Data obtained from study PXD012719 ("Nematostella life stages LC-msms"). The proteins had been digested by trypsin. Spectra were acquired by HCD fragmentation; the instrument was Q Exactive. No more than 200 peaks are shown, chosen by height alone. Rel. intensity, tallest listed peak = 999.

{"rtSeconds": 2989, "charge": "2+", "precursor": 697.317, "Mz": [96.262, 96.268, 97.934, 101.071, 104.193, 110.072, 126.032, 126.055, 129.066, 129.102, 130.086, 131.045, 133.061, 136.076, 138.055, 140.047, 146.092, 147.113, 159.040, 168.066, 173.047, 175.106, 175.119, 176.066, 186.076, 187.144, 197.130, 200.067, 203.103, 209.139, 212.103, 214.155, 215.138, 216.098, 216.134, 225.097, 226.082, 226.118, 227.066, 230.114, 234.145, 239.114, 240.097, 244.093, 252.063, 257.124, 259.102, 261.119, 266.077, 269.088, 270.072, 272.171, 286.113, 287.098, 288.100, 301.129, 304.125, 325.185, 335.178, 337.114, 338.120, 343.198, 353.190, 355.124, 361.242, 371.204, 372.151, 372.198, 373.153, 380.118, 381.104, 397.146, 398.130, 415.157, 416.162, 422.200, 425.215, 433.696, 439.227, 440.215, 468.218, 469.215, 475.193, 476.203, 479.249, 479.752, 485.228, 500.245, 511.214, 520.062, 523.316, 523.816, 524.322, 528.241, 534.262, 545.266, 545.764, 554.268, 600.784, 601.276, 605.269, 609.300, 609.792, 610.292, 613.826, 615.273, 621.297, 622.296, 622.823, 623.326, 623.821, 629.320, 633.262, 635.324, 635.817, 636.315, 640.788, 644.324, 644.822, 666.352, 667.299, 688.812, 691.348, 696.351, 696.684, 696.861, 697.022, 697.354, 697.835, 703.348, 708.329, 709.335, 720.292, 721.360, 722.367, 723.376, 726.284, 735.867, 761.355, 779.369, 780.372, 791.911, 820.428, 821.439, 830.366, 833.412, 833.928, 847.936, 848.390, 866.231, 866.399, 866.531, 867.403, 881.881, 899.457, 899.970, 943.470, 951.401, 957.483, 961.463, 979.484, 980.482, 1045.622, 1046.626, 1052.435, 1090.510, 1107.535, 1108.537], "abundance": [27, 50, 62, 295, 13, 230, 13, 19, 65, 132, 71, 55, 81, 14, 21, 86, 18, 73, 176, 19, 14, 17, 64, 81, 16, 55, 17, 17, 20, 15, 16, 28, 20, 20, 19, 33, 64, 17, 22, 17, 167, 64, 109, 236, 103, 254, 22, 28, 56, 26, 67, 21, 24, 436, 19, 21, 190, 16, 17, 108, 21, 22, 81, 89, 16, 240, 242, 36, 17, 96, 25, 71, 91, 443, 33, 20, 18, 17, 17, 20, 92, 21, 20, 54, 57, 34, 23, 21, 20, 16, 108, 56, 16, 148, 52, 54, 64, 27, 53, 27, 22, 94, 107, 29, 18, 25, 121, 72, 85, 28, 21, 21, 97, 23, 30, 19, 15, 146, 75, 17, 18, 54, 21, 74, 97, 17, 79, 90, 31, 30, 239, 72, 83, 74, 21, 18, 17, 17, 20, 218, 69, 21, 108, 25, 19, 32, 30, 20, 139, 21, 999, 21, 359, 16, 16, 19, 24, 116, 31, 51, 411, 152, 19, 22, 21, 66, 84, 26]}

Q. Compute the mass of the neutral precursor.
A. With 1.00728 as the proton mass, (m/z − 1.00728) × 2 = 1392.619 Da.

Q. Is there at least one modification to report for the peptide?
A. Yes, modified as follows: carbamylation on the N-terminus.

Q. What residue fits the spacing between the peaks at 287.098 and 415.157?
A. The gap amounts to 128.059; the matching residue is glutamine (Q) at residue mass 128.059.

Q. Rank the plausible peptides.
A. (+43.01)-DQQISASSYHSK
Confidence in the match: 0.85
Alternative assignments: none found

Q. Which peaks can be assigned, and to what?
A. 101.071 imm(Q), 110.072 imm(H), 129.102 y1-H2O, 130.086 y1-NH3, 131.045 a1, 136.076 imm(Y), 147.113 y1, 159.040 b1, 216.134 y2-H2O, 225.097 internal HS, 234.145 y2, 257.124 internal QQ, 259.102 a2, 269.088 b2-H2O, 270.072 b2-NH3, 287.098 b2, 288.100 b2 iso1, 301.129 internal YH, 353.190 y3-H2O, 371.204 y3, 397.146 b3-H2O, 398.130 b3-NH3, 415.157 b3, 416.162 b3 iso1, 475.193 internal SSYH, 500.245 a4, 511.214 b4-NH3, 528.241 b4, 534.262 y4, 545.266 y10-H2O++, 545.764 y10-NH3++, 609.300 y11-H2O++, 609.792 y11-NH3++, 610.292 y11-NH3++ iso1, 615.273 b5, 621.297 y5, 622.296 y5 iso1, 688.812 parent-NH3++, 708.329 y6, 709.335 y6 iso1, 761.355 y7-H2O, 779.369 y7, 780.372 y7 iso1, 848.390 y8-H2O, 866.399 y8, 867.403 y8 iso1, 979.484 y9, 980.482 y9 iso1, 1090.510 y10-NH3, 1107.535 y10, 1108.537 y10 iso1

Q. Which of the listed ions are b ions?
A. b1, b2, b3, b4 and b5.

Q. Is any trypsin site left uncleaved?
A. No site was missed.

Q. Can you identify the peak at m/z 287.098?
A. That's b2 at m/z 287.098, in other words the first 2 residues (DQ), charge 1+.

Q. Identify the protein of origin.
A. Uncharacterized protein (NEMVEDRAFT_v1g247592, A7SV43), residues 42 to 53.